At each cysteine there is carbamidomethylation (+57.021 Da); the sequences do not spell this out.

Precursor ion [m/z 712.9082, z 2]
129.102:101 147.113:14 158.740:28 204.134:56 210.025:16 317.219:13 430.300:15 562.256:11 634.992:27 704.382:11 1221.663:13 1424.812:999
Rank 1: (pyro)-QQKEEQKIILGK, fairly high, 90%
Calculated mass: 1423.8035 Da
Precursor mass error: -1.1 ppm
Bonds covered: 4 of 11
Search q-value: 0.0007
Source protein: Arginine and glutamate-rich protein 1 (ARGLU1, Q9NWB6)
Residues: 247-258
Species: Homo sapiens
Precursor neutral mass: 1423.802 Da
Fragment matches: 1424.812 (p); 129.102 (y1-H2O); 204.134 (y2); 430.300 (y4); 147.113 (y1); 317.219 (y3)

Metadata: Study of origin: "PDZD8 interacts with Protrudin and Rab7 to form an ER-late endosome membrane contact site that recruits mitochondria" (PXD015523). Sample origin: Homo sapiens. Conditions of this sample: strain: HCT116; material: cells; treatment: DSP crosslinking; extract: immunoprecipitation, on-bead tryptic digest. Peptides were generated by digestion with trypsin. Mass spectrometer used: Q Exactive Plus. Processing: isotope clusters collapsed and converted to charge 1; other peaks left as measured.